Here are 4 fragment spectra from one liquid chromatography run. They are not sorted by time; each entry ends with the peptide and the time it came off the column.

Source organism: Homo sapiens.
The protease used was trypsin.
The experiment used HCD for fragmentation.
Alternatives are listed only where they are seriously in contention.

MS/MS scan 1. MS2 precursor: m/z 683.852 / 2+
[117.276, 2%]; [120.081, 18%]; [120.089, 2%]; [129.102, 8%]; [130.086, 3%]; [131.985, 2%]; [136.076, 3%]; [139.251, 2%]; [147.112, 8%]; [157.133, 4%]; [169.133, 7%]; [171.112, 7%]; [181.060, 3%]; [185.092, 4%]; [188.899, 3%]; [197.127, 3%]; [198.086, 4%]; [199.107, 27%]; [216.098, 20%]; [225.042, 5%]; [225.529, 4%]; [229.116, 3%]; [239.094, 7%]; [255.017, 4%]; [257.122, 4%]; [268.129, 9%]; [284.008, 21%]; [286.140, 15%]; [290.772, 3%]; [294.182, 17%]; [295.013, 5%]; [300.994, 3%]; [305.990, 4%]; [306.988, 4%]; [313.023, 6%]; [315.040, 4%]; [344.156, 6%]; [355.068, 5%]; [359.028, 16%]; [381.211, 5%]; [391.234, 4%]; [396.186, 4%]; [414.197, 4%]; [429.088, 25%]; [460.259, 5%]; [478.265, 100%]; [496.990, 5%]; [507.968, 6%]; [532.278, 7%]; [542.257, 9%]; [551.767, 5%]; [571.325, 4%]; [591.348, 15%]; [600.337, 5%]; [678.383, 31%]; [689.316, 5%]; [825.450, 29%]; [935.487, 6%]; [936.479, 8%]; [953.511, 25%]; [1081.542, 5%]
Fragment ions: y(1) +K = 147.11, y(2) +F = 294.18, y(3) +S = 381.21, y(4) +P = 478.27, y(5) +L = 591.35, y(6) +S = 678.38, y(7) +F = 825.45, y(8) +Q = 953.51, b(2) +(ac)-GV = 199.11, b(3) +S = 286.14, b(4) +Q = 414.20, b(5) +Q = 542.26, y(1)-H2O = 129.10, y(1)-NH3 = 130.09, y(4)-H2O = 460.26, y(8)-NH3 = 936.48, y(9)-H2O 2+ = 532.28, b(3)-H2O = 268.13, b(4)-H2O = 396.19, a(2) = 171.11, int PS = 185.09, int SQ-H2O = 198.09, int SQ = 216.10, int QQ = 257.12, int SQQ = 344.16, imm F = 120.08
Possible identities:
#1 (ac)-GVSQQFSLPSFK (0.99)
Elution time: 59.4 minutes

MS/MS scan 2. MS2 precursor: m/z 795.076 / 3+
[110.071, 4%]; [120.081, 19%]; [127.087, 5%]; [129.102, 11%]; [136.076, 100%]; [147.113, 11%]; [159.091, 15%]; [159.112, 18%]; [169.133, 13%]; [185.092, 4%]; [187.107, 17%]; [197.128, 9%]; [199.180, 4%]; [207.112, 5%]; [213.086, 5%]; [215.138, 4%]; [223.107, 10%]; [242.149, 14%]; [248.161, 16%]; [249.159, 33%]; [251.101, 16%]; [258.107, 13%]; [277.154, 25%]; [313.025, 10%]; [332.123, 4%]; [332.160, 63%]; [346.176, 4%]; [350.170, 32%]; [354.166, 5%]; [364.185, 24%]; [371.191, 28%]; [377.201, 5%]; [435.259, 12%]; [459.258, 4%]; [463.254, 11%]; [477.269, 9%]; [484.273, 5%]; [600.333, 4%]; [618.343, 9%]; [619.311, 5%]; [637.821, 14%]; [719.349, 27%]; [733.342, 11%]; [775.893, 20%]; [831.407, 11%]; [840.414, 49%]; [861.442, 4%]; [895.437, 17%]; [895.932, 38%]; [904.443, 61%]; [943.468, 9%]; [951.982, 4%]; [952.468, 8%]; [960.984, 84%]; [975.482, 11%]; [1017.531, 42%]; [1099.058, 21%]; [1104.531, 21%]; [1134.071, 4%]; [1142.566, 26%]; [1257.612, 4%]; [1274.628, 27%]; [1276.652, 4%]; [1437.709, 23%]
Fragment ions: y(1) +K = 147.11, y(2) +T = 248.16, y(3) +E = 377.20, y(5) +NQ = 619.31, y(6) +N = 733.34, y(7) +K = 861.44, y(8) +N = 975.48, y(9) +E = 1104.53, y(11) +GI = 1274.63, y(11) 2+ = 637.82, y(12) +Y = 1437.71, y(12) 2+ = 719.35, y(13) 2+ +I = 775.89, y(14) 2+ +E = 840.41, y(15) 2+ +Q = 904.44, y(16) 2+ +L = 960.98, y(17) 2+ +L = 1017.53, y(18) 2+ +Y = 1099.06, y(19) 2+ +S = 1142.57, b(2) +VS = 187.11, b(3) +Y = 350.17, b(4) +L = 463.25, y(1)-H2O = 129.10, y(11)-NH3 = 1257.61, y(14)-H2O 2+ = 831.41, y(15)-H2O 2+ = 895.44, y(15)-NH3 2+ = 895.93, y(16)-H2O 2+ = 951.98, y(16)-NH3 2+ = 952.47, y(19)-NH3 2+ = 1134.07, b(3)-H2O = 332.16, a(2) = 159.11, a(4) = 435.26, int SY-CO = 223.11, int LQ = 242.15, int YL-CO = 249.16, int SY = 251.10, int QE = 258.11, int YL = 277.15, int SYL-H2O = 346.18, int SYL = 364.19, int LQE = 371.19, int SYLL = 477.27, int LLQE = 484.27, imm Y = 136.08
Possible identities:
#1 VSYLLQEIYGIENKNNQETK (0.99)
Elution time: 59.3 minutes

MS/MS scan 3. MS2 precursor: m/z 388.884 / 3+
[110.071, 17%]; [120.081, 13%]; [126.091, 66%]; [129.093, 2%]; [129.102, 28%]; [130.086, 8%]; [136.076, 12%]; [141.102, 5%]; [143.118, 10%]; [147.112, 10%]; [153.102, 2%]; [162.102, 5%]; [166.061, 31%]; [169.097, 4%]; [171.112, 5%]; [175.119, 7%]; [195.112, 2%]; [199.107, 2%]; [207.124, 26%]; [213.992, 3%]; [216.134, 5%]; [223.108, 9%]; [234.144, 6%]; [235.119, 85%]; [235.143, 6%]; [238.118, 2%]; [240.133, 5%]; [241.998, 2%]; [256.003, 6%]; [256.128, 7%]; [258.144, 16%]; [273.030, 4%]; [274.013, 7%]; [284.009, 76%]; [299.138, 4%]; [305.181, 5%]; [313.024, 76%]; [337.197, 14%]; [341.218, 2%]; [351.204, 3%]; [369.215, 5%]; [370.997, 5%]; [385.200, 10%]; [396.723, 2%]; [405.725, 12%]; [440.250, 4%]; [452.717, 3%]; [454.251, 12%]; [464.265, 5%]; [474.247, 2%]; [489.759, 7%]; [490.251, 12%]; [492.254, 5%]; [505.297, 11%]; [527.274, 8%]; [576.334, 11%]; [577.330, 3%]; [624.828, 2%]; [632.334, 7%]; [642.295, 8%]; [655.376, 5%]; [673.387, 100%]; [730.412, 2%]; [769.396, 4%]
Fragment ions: y(1) +K = 147.11, y(2) +S = 234.14, y(3) +A = 305.18, y(5) +SL = 505.30, y(6) +A = 576.33, y(7) +P = 673.39, y(7) 2+ = 337.20, y(8) 2+ +H = 405.73, y(9) 2+ +P = 454.25, b(2) +(ac)-SK = 258.14, b(4) +PH = 492.25, y(1)-H2O = 129.10, y(1)-NH3 = 130.09, y(2)-H2O = 216.13, y(7)-H2O = 655.38, y(8)-H2O 2+ = 396.72, b(2)-H2O = 240.13, b(3)-H2O 2+ = 169.10, b(4)-H2O = 474.25, b(4)-NH3 2+ = 238.12, int PAS = 256.13, int PASL = 369.22, int PASLA = 440.25, imm H = 110.07
Possible identities:
#1 (ac)-SKPHPASLASK (0.99)
Elution time: 31.0 minutes

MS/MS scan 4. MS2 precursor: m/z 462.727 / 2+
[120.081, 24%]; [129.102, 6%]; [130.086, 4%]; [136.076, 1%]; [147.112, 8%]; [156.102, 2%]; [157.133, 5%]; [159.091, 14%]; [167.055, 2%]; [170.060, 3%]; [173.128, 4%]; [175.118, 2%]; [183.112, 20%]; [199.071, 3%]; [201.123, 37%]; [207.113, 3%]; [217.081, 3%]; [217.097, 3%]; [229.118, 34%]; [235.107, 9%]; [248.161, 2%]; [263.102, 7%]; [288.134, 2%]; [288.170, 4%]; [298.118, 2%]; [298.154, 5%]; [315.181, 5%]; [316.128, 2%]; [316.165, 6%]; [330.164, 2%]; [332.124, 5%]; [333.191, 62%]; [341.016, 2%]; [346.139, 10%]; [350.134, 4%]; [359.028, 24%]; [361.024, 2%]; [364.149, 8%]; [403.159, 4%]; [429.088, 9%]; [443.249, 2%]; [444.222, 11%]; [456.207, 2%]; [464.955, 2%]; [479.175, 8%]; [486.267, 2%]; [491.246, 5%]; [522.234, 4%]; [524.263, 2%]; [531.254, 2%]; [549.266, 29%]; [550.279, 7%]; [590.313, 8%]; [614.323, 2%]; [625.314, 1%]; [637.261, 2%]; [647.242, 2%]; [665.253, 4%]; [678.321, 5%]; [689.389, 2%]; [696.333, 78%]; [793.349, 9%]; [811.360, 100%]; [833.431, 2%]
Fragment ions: y(1) +K = 147.11, y(2) +W = 333.19, y(4) +SE = 549.27, y(5) +F = 696.33, y(6) +D = 811.36, b(2) +ID = 229.12, y(1)-H2O = 129.10, y(1)-NH3 = 130.09, y(2)-H2O = 315.18, y(2)-NH3 = 316.17, y(3)-H2O = 444.22, y(4)-H2O = 531.25, y(5)-H2O = 678.32, y(6)-H2O = 793.35, a(2) = 201.12, int SE-H2O = 199.07, int FS-CO = 207.11, int SE = 217.08, int FS-H2O = 217.10, int FS = 235.11, int DF = 263.10, int EW-CO = 288.13, int EW-H2O = 298.12, int EW = 316.13, int DFS-H2O = 332.12, int FSE-H2O = 346.14, int DFS = 350.13, int FSE = 364.15, int SEW = 403.16, int DFSE = 479.18, imm F = 120.08, imm W = 159.09
Possible identities:
#1 IDFSEWK (0.99)
Elution time: 51.4 minutes